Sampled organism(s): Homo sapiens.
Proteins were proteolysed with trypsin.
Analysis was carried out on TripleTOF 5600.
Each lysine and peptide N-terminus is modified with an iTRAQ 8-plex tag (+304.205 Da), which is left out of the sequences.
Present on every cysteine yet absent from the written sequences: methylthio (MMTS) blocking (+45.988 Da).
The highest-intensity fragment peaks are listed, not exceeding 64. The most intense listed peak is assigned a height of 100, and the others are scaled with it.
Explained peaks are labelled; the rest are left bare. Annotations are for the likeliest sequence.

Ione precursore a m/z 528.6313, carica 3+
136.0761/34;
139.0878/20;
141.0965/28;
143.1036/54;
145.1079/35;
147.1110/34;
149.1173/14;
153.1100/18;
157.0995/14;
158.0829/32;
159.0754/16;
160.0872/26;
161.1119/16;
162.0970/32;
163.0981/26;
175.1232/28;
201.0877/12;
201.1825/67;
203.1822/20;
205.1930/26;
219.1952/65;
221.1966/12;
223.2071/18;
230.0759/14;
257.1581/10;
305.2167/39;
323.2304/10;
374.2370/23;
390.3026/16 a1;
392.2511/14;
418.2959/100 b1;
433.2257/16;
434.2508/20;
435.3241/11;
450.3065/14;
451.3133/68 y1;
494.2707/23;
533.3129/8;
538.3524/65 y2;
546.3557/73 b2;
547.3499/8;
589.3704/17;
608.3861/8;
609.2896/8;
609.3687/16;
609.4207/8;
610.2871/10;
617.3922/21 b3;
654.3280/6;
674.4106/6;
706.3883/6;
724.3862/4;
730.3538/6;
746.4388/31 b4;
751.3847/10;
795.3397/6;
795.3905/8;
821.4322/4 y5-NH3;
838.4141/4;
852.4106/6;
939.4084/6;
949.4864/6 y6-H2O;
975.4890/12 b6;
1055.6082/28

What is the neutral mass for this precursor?
1582.872 Da, where the mass equals 3 times (m/z − 1.00728).

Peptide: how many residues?
It has 9 residues.

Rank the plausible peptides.
LQAENDASK
Estimated probability: 0.99

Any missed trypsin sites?
None were missed.